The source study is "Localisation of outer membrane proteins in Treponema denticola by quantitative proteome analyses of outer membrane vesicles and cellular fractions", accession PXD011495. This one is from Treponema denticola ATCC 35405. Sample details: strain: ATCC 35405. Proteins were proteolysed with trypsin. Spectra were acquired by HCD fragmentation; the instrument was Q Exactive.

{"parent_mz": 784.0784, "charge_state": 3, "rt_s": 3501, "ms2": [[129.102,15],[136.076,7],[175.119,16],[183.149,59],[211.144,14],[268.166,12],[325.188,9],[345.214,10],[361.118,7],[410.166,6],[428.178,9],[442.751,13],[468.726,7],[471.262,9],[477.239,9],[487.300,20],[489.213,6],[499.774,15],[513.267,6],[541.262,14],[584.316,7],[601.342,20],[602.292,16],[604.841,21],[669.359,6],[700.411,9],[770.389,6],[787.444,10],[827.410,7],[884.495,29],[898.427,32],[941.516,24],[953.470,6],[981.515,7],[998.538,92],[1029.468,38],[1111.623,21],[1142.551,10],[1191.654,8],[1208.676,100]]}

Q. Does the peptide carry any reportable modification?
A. No, there is none to report.

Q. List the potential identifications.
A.
* DSGPALKDNMIPIGGPSVNPSKR - confident

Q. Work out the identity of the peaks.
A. {"175.119": "y1", "183.149": "int(IP-CO)", "211.144": "int(IP)", "268.166": "int(PIG)", "325.188": "int(PIGG)", "361.118": "int(DNM)", "410.166": "b5-H2O", "428.178": "b5", "442.751": "y8++", "471.262": "y9++", "487.300": "y4", "489.213": "int(KDNM)", "499.774": "y10++", "513.267": "a6", "541.262": "b6", "584.316": "y5-NH3", "601.342": "y5", "604.841": "y12++", "669.359": "b7", "700.411": "y6", "787.444": "y7", "884.495": "y8", "898.427": "b9", "941.516": "y9", "981.515": "y10-NH3", "998.538": "y10", "1029.468": "b10", "1111.623": "y11", "1142.551": "b11", "1191.654": "y12-NH3", "1208.676": "y12"}

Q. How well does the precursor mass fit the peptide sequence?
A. That is an error of +1.0 ppm, since the calculated m/z is 784.0776.

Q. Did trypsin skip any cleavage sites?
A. 2, C-terminal to K7 and K22.